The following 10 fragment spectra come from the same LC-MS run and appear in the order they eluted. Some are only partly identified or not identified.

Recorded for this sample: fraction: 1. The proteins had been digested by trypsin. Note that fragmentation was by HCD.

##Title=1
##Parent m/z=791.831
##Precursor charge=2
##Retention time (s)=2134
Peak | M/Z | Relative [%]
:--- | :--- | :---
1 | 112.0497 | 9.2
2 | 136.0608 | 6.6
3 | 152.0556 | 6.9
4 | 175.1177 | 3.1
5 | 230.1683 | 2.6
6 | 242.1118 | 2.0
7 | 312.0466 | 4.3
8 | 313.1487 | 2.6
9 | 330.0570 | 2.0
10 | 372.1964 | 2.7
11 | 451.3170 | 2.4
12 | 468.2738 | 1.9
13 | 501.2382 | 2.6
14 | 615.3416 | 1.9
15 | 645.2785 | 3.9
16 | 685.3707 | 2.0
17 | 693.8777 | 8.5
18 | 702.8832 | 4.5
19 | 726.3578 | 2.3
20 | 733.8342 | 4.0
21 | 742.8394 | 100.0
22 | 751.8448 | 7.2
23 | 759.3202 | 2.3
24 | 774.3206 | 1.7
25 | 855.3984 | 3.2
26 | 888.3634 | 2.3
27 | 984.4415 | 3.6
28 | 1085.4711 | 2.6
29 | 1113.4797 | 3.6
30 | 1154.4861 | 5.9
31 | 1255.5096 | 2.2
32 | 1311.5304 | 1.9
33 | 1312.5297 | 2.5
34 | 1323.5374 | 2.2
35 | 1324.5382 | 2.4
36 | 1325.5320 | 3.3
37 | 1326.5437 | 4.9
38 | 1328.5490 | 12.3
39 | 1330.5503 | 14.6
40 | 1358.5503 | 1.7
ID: [+304.2071]-YEEEEEQS[+79.9663]R 0.95
Order not fixed by the main ion series: Q7-S8
Annotated peaks: y1 = 175.1177, b1 = 468.2738, b3 = 726.3578, b4 = 855.3984, b5 = 984.4415, b6 = 1113.4797, y3-H3PO4 = 372.1964, y4-H3PO4 = 501.2382, y6-H3PO4 = 759.3202, y7-H3PO4 = 888.3634, precursor-H3PO4^2+ = 742.8394

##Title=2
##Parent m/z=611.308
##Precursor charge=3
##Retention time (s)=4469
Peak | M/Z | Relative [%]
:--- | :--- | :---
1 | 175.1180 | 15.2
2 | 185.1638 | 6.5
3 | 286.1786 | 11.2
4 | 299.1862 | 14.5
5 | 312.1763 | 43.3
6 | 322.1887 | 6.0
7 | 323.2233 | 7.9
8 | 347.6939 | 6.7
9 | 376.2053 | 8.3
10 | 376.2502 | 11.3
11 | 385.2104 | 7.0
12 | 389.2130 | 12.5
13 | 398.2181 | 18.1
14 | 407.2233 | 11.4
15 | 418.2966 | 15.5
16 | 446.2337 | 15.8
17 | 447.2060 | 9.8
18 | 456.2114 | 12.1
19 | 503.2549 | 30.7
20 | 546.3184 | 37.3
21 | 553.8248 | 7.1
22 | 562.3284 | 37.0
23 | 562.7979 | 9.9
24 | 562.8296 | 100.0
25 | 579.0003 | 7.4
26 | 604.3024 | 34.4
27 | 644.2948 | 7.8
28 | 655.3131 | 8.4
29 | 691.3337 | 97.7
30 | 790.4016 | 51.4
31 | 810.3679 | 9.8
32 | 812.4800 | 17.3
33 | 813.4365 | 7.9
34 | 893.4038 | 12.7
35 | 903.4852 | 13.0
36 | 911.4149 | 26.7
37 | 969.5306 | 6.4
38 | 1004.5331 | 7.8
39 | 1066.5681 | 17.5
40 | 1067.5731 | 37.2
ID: [+304.2071]-ATS[+79.9663]PSTLVSTGPSSR 0.80; alternatively [+304.2071]-AT[+79.9663]SPSTLVSTGPSSR 0.20
Annotated peaks for the first candidate: y1 = 175.1180, y4 = 446.2337, y5 = 503.2549, y6 = 604.3024, y7 = 691.3337, y8 = 790.4016, y9 = 903.4852, y10 = 1004.5331, b1 = 376.2502, b3 = 644.2948, b3-H3PO4 = 546.3184, b5-H2O = 810.3679, b6-H2O = 911.4149

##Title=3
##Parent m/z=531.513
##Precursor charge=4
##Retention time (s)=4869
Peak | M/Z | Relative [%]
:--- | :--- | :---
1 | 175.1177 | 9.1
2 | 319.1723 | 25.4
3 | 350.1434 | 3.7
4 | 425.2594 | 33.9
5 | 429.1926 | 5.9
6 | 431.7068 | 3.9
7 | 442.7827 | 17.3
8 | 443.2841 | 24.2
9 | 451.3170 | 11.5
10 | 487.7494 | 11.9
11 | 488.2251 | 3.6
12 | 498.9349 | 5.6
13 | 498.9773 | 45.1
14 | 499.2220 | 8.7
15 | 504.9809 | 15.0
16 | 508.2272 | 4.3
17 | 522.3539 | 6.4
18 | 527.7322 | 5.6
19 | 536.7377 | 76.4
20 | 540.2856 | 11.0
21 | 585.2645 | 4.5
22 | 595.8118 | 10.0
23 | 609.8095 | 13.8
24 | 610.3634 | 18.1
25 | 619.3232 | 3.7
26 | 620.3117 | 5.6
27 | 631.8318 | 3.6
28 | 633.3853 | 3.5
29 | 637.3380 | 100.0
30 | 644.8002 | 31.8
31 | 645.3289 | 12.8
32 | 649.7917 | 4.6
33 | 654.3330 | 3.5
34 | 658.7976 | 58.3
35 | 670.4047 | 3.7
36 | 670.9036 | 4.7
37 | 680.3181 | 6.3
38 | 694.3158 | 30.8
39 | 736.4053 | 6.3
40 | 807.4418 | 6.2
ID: [+304.2071]-RNS[+79.9663]DSAGPFAVPDHLR 0.75; alternatively [+304.2071]-RNSDS[+79.9663]AGPFAVPDHLR 0.20
Annotated peaks for the first candidate: y1 = 175.1177, y3 = 425.2594, y4 = 540.2856, y5 = 637.3380, y5^2+ = 319.1723, y6 = 736.4053, y7 = 807.4418, b4^2+ = 429.1926, b6^2+ = 508.2272, b7^2+ = 536.7377, b8^2+ = 585.2645, b9^2+ = 658.7976, b10^2+ = 694.3158, y5-H2O = 619.3232, y5-NH3 = 620.3117, b6-H2O^2+ = 499.2220, b7-H3PO4^2+ = 487.7494, b7-H2O^2+ = 527.7322, b9-H3PO4^2+ = 609.8095, b9-H2O^2+ = 649.7917, b10-H3PO4^2+ = 645.3289, PDH internal = 350.1434

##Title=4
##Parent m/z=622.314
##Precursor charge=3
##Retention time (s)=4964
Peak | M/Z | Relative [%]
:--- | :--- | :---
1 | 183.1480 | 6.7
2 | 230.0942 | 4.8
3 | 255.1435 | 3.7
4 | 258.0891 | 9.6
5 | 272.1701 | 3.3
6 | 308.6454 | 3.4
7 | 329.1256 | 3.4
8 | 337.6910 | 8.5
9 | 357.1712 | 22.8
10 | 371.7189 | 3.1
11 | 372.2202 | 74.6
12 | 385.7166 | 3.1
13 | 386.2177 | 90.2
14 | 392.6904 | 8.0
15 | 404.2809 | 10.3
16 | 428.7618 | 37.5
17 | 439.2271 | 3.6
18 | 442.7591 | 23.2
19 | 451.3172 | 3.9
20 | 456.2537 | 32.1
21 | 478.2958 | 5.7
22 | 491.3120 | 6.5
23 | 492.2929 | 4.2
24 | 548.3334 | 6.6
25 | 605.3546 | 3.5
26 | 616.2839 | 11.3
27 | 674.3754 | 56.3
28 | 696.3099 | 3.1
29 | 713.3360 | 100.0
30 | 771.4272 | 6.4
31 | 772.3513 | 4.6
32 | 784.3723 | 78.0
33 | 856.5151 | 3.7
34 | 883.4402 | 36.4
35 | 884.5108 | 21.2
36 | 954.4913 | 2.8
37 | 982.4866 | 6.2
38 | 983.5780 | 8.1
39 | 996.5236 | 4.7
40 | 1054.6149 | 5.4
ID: [+304.2071]-VSGGS[+79.9663]PLVAPC[+57.0215]PSPR 0.99
Order not fixed by the main ion series: P12-S13, P14-R15
Annotated peaks: y2 = 272.1701, y4 = 456.2537, y5 = 616.2839, y5^2+ = 308.6454, y6 = 713.3360, y6^2+ = 357.1712, y7 = 784.3723, y7^2+ = 392.6904, y8 = 883.4402, y9 = 996.5236, b1 = 404.2809, b2 = 491.3120, b3 = 548.3334, b4 = 605.3546, b5 = 772.3513, b7 = 982.4866, y2-NH3 = 255.1435, y4-NH3 = 439.2271, y6-NH3 = 696.3099, b5-H3PO4 = 674.3754, b6-H3PO4 = 771.4272, b7-H3PO4 = 884.5108, b8-H3PO4 = 983.5780, b9-H3PO4 = 1054.6149, a7 = 954.4913, PC[+57.0215]-CO internal = 230.0942, PC[+57.0215] internal = 258.0891, APC[+57.0215] internal = 329.1256, PLVAP internal = 478.2958

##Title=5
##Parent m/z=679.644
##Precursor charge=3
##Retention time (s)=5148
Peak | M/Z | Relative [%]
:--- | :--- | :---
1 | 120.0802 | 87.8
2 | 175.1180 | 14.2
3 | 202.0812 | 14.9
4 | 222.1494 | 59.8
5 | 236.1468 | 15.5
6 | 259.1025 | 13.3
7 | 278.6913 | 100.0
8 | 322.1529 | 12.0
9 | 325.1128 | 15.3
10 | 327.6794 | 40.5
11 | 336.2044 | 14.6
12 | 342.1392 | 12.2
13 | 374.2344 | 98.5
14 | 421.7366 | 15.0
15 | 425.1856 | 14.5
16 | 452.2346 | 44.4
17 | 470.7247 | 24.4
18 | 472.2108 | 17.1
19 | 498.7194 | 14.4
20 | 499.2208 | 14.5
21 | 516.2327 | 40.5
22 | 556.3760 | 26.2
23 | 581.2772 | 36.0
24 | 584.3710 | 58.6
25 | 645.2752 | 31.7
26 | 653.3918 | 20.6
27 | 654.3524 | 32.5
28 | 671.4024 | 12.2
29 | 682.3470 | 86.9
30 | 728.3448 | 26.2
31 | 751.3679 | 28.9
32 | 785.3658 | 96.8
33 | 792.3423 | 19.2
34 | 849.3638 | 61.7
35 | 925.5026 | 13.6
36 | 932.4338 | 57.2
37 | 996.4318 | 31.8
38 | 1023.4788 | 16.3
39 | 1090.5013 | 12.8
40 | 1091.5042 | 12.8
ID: [+304.2071]-S[+79.9663]PISNGTFGFEGHM[+15.9949]R 0.99
Order not fixed by the main ion series: P2-I3, S4-T7, G12-H13
Annotated peaks: y1 = 175.1180, y2 = 322.1529, y4 = 516.2327, y5 = 645.2752, y6 = 792.3423, y7 = 849.3638, y7^2+ = 425.1856, y8 = 996.4318, y8^2+ = 498.7194, b1 = 472.2108, b3 = 682.3470, y4-CH4SO = 452.2346, y5-CH4SO = 581.2772, y6-CH4SO = 728.3448, y7-CH4SO = 785.3658, y8-CH4SO = 932.4338, y10-CH4SO = 1090.5013, b3-H3PO4 = 584.3710, b4-H3PO4 = 671.4024, b4-H2O = 751.3679, b7-H2O = 1023.4788, a3 = 654.3524, SN internal = 202.0812, SNG internal = 259.1025, imm. F = 120.0802, y8^2+ M+1 = 499.2208, y10-CH4SO M+1 = 1091.5042

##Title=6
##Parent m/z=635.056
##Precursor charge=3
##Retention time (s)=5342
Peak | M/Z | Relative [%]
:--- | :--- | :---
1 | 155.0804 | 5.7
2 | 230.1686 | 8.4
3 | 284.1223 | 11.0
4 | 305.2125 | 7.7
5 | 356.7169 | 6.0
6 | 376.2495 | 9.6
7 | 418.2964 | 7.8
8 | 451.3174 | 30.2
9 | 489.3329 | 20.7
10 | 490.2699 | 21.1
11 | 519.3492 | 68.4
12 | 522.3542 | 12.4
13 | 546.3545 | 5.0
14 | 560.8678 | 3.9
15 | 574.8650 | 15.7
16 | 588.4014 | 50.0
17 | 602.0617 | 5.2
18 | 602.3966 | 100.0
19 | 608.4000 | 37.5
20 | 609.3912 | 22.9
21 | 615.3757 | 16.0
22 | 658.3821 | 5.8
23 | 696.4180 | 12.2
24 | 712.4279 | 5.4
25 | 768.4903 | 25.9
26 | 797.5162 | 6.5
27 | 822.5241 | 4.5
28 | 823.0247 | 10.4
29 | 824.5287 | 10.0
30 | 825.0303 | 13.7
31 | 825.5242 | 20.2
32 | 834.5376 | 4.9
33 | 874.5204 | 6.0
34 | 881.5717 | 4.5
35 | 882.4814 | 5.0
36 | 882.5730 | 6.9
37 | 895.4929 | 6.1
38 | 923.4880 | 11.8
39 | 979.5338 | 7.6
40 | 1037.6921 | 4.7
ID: [+304.2071]-ALVPT[+79.9663]PGK[+304.2071]K[+304.2071] 0.99
Order not fixed by the main ion series: P4-T5, P6-K8
Annotated peaks: y1 = 451.3174, y4 = 1037.6921, y4^2+ = 519.3492, y6^2+ = 658.3821, b1 = 376.2495, b2 = 489.3329, b3 = 588.4014, y5-H3PO4^2+ = 560.8678, y6-H3PO4^2+ = 609.3912, b5-H3PO4 = 768.4903, precursor-H3PO4^3+ = 602.3966, PG internal = 155.0804, intact tag = 305.2125

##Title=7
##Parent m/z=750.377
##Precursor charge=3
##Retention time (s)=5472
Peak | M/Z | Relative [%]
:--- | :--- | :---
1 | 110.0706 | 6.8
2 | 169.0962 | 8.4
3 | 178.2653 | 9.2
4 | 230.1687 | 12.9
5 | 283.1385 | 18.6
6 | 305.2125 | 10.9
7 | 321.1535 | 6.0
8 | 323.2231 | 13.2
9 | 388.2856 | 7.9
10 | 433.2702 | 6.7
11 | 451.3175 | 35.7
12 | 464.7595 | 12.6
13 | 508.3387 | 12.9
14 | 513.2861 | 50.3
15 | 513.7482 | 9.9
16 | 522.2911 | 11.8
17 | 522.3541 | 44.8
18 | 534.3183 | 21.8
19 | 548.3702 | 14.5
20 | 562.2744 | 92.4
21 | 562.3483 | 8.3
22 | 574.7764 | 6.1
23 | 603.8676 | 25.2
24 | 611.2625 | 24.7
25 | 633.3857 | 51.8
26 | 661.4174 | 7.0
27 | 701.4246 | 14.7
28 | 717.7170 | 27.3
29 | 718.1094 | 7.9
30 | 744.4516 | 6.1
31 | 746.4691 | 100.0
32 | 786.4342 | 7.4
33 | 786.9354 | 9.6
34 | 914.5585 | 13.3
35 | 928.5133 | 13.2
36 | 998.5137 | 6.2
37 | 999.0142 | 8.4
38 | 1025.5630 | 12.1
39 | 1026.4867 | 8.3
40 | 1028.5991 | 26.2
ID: [+304.2071]-GATVLPANPPGS[+79.9663]AGS[+79.9663]GK[+304.2071] 0.90
Order not fixed by the main ion series: G1-A2, P6-A7, P9-S15
Annotated peaks: y1 = 451.3175, y2 = 508.3387, y9^2+ = 611.2625, b2 = 433.2702, b3 = 534.3183, b4 = 633.3857, b5 = 746.4691, b7 = 914.5585, b8 = 1028.5991, y8-H3PO4 = 1026.4867, y8-H3PO4^2+ = 513.7482, y9-H3PO4^2+ = 562.2744, precursor-H3PO4^3+ = 717.7170, PA internal = 169.0962, PAN internal = 283.1385, intact tag = 305.2125

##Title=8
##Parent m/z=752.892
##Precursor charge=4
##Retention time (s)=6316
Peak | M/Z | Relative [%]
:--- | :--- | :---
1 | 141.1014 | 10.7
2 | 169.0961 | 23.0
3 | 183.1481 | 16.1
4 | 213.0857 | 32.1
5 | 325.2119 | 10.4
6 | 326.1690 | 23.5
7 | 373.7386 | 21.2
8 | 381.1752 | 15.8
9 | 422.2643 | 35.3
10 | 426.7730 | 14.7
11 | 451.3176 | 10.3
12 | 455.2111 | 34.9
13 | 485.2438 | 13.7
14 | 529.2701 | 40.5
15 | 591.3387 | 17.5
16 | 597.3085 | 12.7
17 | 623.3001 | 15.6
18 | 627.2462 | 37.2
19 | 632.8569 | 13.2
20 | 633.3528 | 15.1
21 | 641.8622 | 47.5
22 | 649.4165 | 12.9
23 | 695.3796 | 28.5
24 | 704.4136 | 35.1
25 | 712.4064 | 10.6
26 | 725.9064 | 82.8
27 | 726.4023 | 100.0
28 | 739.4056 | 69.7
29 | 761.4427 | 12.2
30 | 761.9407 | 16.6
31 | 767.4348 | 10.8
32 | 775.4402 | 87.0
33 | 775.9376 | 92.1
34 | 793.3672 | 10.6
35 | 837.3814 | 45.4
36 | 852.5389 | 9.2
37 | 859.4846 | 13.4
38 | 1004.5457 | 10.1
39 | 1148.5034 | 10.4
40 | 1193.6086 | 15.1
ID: [+304.2071]-K[+304.2071]DNSQTPAVPAPDLEPIPSTS[+79.9663]R 0.45; alternatively [+304.2071]-K[+304.2071]DNSQTPAVPAPDLEPIPS[+79.9663]TSR 0.25; alternatively [+304.2071]-K[+304.2071]DNSQTPAVPAPDLEPIPST[+79.9663]SR 0.20
Annotated peaks for the first candidate: y5 = 627.2462, y7 = 837.3814, b2 = 852.5389, b2^2+ = 426.7730, b5^2+ = 591.3387, b6^2+ = 641.8622, b8^2+ = 725.9064, b9^2+ = 775.4402, b11^2+ = 859.4846, y5-H3PO4 = 529.2701, y7-H3PO4 = 739.4056, y11-H3PO4 = 1193.6086, y11-H3PO4^2+ = 597.3085, b6-H2O^2+ = 632.8569, b6-NH3^2+ = 633.3528, PA-CO internal = 141.1014, PA internal = 169.0961, PD internal = 213.0857, PDL internal = 326.1690, PAPD internal = 381.1752, PDLE internal = 455.2111, PAPDLE internal = 623.3001, b8^2+ M+1 = 726.4023, b9^2+ M+1 = 775.9376

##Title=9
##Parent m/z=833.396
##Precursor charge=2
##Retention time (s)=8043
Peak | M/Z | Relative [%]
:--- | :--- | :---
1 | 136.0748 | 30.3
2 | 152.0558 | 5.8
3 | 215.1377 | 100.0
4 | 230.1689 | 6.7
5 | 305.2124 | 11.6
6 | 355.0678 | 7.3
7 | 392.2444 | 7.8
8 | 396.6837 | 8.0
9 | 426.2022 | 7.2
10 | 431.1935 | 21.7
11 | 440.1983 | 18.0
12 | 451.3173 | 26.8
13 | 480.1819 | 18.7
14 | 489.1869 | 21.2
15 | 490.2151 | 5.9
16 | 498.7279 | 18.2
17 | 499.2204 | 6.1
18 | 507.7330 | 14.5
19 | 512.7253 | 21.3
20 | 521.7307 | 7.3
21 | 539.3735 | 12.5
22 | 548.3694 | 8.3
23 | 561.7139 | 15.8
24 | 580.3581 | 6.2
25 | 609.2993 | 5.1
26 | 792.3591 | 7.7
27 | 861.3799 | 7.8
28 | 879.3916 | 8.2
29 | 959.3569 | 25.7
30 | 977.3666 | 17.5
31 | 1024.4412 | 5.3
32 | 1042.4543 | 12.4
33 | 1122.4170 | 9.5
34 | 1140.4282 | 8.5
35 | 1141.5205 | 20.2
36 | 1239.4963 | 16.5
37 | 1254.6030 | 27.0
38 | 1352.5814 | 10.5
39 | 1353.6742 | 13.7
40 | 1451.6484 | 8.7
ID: [+304.2071]-SC[+57.0215]GS[+79.9663]NSYVLVPV 0.99
Order not fixed by the main ion series: C2-G3, S4-S6, P11-V12
Annotated peaks: y2 = 215.1377, b1 = 392.2444, b3 = 609.2993, b6 = 977.3666, b7 = 1140.4282, b8 = 1239.4963, b9 = 1352.5814, b10 = 1451.6484, b5-H3PO4 = 792.3591, b6-H3PO4 = 879.3916, b6-H2O = 959.3569, b7-H3PO4 = 1042.4543, b7-H2O = 1122.4170, b8-H3PO4 = 1141.5205, b9-H3PO4 = 1254.6030, b10-H3PO4 = 1353.6742, imm. Y = 136.0748, intact tag = 305.2124

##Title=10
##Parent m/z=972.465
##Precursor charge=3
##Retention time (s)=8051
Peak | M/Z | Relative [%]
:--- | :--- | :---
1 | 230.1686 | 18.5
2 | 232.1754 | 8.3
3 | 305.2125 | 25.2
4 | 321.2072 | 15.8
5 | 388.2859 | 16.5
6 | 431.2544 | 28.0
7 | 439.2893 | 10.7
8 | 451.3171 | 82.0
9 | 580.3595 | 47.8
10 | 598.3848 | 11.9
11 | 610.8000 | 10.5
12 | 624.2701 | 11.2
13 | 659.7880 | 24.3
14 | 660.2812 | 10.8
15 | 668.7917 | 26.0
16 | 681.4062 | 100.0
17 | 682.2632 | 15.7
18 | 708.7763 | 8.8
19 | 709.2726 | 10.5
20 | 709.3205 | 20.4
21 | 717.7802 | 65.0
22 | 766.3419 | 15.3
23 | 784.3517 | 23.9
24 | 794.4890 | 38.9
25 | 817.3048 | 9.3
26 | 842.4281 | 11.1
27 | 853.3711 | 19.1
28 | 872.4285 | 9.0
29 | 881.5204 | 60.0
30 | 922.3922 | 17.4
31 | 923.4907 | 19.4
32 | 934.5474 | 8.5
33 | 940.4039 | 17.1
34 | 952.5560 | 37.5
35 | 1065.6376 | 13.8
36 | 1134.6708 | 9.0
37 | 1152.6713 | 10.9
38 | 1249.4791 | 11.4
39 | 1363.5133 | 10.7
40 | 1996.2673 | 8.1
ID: [+304.2071]-GS[+79.9663]PTGSS[+79.9663]PNNASELSLASLTEK[+304.2071] 0.60; alternatively [+304.2071]-GS[+79.9663]PTGS[+79.9663]SPNNASELSLASLTEK[+304.2071] 0.35
Annotated peaks for the first candidate: y1 = 451.3171, y2 = 580.3595, y3 = 681.4062, y4 = 794.4890, y5 = 881.5204, y6 = 952.5560, y7 = 1065.6376, y8 = 1152.6713, b5 = 784.3517, b9 = 1249.4791, b10 = 1363.5133, y6-H2O = 934.5474, y8-H2O = 1134.6708, b2-H3PO4 = 431.2544, b4-H2O = 709.3205, b5-H2O = 766.3419, b6-H2O = 853.3711, b7-H3PO4 = 940.4039, intact tag = 305.2125